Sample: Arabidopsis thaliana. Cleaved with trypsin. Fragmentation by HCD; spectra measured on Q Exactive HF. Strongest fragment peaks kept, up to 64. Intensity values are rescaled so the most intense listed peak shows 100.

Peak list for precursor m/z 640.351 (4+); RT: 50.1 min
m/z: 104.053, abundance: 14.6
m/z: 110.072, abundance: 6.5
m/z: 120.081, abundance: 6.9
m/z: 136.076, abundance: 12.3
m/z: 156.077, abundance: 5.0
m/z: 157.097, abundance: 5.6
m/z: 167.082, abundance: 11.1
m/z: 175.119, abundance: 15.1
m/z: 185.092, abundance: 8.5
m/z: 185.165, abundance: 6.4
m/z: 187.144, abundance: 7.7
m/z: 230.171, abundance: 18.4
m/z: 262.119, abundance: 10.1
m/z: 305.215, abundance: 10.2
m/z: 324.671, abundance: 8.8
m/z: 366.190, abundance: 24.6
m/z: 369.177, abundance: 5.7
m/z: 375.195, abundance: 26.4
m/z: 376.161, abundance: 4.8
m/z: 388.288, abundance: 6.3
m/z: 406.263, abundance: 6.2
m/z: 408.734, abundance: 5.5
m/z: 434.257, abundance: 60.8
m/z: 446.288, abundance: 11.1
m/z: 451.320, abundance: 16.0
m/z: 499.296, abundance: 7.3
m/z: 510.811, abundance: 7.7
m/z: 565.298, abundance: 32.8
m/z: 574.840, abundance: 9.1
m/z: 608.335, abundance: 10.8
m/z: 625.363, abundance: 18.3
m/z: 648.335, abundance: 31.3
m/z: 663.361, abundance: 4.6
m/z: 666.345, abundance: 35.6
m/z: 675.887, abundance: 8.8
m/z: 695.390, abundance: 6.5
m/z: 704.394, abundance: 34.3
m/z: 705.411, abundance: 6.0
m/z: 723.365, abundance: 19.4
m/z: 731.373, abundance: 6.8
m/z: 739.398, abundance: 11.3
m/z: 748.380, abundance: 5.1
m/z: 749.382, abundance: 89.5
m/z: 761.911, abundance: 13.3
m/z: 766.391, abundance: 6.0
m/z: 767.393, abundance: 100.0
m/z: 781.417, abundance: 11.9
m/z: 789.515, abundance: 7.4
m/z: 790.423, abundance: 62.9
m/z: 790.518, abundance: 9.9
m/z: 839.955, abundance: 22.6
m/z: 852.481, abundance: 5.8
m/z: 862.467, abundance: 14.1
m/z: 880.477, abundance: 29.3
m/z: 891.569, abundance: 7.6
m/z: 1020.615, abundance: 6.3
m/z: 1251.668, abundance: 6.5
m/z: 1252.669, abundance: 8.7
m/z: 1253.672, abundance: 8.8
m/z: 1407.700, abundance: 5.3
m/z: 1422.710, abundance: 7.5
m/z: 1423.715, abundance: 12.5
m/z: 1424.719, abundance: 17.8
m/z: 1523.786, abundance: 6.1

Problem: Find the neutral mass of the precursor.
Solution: 2557.375 Da, which is the difference m/z − 1.00728 multiplied by 4.

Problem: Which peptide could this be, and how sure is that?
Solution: [+304.2071]-EMTTIVGDGTTQEAVNK[+304.2071]R (99%)

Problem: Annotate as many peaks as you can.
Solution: 104.053 (immonium M) | 157.097 (int. VG) | 175.119 (y1) | 305.215 (intact tag) | 406.263 (a1) | 434.257 (b1) | 446.288 (y5++) | 510.811 (y6++) | 565.298 (b2) | 574.840 (y7++) | 625.363 (y8++) | 648.335 (b3-H2O) | 666.345 (b3) | 675.887 (y9++) | 695.390 (y10-H2O++) | 704.394 (y10++) | 739.398 (a4) | 749.382 (b4-H2O) | 761.911 (y11++) | 767.393 (b4) | 781.417 (y12-H2O++) | 790.423 (y12++) | 839.955 (y13++) | 852.481 (a5) | 862.467 (b5-H2O) | 880.477 (b5) | 891.569 (y5) | 1020.615 (y6)

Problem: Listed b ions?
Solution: b1, b2, b3, b4 and b5.

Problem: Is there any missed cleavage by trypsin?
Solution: Yes, 1; the enzyme did not cut after K17.